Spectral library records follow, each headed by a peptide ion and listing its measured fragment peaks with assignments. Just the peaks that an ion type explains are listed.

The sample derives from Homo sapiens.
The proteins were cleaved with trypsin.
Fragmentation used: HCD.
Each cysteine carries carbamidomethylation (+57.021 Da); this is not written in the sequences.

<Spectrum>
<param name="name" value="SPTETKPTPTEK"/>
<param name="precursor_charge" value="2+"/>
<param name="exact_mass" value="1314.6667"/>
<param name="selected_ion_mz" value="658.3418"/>
<mz>129.103 130.086 147.113 157.098 185.092 258.143 268.128 276.155 286.139 387.186 397.170 415.184 474.257 516.232 557.290 566.298 585.286 614.826 644.325 649.335 654.339 672.357 800.453 842.415 901.498 1030.545 1131.591</mz>
<ab>31 11 40 42 39 13 13 17 10 10 15 26 39 21 33 39 10 56 21 100 14 82 23 16 50 28 47</ab>
<annotation>"y1-H2O+" "y1-NH3+" "y1+" "a2+" "b2+" "a3+" "b3-H2O+" "y2+" "b3+" "a4+" "b4-H2O+" "b4+" "y4+" "b5+" "y5-H2O+" "y10++" "b11++" "y11++" "b6+" "precursor-H2O++" "y6-H2O+" "y6+" "y7+" "b8+" "y8+" "y9+" "y10+"</annotation>
</Spectrum>
Confidence: very strong